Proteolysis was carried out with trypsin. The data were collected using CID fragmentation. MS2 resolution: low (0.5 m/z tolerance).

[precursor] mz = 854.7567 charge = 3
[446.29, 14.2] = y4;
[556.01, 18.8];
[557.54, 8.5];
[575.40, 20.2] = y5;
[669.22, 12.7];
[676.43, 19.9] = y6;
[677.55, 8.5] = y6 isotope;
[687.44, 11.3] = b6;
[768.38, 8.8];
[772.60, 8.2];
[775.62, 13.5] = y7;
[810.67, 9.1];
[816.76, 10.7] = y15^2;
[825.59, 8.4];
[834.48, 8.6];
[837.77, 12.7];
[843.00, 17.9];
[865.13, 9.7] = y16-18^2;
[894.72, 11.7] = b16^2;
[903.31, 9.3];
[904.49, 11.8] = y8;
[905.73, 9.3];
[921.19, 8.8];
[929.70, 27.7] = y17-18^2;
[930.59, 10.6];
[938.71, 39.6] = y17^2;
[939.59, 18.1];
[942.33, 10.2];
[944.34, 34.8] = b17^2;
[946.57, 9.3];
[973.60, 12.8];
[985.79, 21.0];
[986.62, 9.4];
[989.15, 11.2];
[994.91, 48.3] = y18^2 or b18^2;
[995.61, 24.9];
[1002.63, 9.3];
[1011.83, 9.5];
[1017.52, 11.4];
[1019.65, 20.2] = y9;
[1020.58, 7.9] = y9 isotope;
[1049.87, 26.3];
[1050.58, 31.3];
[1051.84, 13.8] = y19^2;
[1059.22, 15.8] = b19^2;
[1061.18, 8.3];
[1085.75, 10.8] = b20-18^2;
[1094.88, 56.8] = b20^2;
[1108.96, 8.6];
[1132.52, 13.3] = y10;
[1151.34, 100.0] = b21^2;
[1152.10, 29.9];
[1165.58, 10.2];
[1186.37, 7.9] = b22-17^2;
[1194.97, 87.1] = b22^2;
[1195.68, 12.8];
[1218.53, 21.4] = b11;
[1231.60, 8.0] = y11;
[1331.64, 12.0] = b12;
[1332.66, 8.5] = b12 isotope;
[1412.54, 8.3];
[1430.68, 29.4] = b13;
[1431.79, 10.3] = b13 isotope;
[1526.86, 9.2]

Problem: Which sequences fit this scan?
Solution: ESDELIEDATDLVLDEVTEALSR
Confidence in the match: very likely

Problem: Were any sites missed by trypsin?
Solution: Zero missed sites.

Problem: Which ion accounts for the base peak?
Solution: The ion at m/z 1151.34 is b21^2, corresponding to the first 21 residues (ESDELIEDATDLVLDEVTEAL), charge 2+.